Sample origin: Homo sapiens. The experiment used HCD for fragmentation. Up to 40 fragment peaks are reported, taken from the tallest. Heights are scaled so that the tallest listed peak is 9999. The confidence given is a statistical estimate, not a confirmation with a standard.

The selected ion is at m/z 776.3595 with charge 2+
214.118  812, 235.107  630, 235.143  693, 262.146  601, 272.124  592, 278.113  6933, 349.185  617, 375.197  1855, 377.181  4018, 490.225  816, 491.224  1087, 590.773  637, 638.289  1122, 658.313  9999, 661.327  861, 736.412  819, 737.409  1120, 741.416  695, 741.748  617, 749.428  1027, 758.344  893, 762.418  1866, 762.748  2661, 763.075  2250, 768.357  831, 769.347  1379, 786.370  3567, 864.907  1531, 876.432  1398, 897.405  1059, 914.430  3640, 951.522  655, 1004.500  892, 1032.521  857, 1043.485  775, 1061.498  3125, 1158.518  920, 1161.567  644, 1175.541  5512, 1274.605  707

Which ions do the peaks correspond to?
375.197  y3
490.225  y4
658.313  y6
786.370  y7
914.430  y8
1061.498  y9
1175.541  y10
1274.605  y11
278.113  b2
377.181  b3
491.224  b4
638.289  b5
768.357  y7-H2O
769.347  y7-NH3
897.405  y8-NH3
1043.485  y9-H2O
1158.518  y10-NH3
349.185  a3
214.118  int(VN)

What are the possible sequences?
1) [+43.0058]-AYVNFQQPADAER [very strong, 99%]

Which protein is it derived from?
Polyadenylate-binding protein 1 (PABPC1, P11940), residues 55 to 67 (shared; other genes: 1).

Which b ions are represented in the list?
b2, b3, b4 and b5.

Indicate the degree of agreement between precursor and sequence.
A theoretical m/z of 776.3630 puts the error at -4.5 ppm.